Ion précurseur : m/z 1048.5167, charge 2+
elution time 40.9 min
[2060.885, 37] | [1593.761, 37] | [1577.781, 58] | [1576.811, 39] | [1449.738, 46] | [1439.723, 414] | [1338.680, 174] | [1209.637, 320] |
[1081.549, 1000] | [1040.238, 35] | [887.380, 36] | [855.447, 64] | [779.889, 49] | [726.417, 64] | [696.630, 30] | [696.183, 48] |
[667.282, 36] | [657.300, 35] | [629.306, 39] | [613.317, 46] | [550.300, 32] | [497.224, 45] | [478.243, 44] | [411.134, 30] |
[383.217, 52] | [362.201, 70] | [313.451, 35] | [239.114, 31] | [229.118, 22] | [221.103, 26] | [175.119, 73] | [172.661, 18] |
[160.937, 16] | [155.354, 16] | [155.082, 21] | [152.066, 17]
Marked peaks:
- y1, 175.119
- HT-H2O internal, 221.103
- b2, 229.118
- HT internal, 239.114
- y3, 383.217
- y4-NH3, 497.224
- y5, 613.317
- a5, 629.306
- b5, 657.300
- y6, 726.417
- y13-H2O(2+), 779.889
- y7, 855.447
- b7, 887.380
- y9, 1081.549
- y10, 1209.637
- y11, 1338.680
- y12, 1439.723
- y13, 1576.811
Hits:
* LDYQHTEKPEELVMHAR - 0.99
Modified residues: none
Precursor error: +1.5 ppm
Matched intensity: 80%
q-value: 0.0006
Precursor neutral mass: 2095.019 Da
Order taken from the database: L1-D2, Y3-Q4, P9-E10, V13-M14, H15-A16

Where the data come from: Conditions of this sample: organism: Bacillus sp. Proteolytic enzyme: trypsin.